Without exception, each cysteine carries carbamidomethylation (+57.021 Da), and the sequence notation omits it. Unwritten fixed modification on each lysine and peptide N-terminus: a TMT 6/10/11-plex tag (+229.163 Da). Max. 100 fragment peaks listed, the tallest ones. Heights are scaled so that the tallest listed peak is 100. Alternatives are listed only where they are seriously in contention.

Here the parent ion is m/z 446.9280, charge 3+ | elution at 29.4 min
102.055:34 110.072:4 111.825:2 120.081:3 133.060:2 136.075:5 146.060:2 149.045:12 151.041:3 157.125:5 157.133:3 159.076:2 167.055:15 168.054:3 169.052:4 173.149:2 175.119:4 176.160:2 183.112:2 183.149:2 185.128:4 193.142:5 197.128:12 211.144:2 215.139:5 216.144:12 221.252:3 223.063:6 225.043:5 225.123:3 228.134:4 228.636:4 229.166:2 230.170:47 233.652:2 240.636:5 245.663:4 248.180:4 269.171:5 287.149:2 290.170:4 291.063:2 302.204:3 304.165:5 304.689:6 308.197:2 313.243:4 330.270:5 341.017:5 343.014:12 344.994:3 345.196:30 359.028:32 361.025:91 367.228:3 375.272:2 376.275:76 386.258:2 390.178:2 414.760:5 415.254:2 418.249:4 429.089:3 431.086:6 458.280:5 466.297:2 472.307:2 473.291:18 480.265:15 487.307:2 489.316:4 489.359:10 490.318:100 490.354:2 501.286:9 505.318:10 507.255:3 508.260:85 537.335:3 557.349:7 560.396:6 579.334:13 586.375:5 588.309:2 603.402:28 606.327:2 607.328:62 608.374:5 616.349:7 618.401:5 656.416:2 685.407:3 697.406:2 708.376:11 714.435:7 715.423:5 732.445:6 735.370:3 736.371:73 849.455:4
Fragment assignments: 376.275 is y1, 490.318 is y2, 245.663 is y2^2+, 603.402 is y3, 302.204 is y3^2+, 732.445 is y4, 345.196 is b1, 508.260 is b2, 607.328 is b3, 736.371 is b4, 849.455 is b5, 472.307 is y2-H2O, 473.291 is y2-NH3, 586.375 is y3-NH3, 714.435 is y4-H2O, 715.423 is y4-NH3, 480.265 is a2, 579.334 is a3, 708.376 is a4, 228.134 is LN internal, 102.055 is immonium E, 136.075 is immonium Y, 230.170 is intact tag
What it could be:
1. DYVELNK - 0.99
PTMs: only the fixed ones
Calculated mass: 1337.7597 Da
Share of listed intensity explained: 59%
Bonds covered: 6 of 6
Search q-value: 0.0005
Protein's organism: Oceanidesulfovibrio marinus
Measured neutral mass: 1337.762 Da
Order not shown by the fragments: none

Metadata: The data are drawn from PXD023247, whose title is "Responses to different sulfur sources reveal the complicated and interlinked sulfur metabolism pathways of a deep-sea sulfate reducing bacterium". Sample source (organism): Oceanidesulfovibrio marinus. Experimental condition: run type: fraction series; strain: CS1; material: cells. The protease here was trypsin. Fragmentation was carried out by HCD, with Q Exactive Plus as the instrument.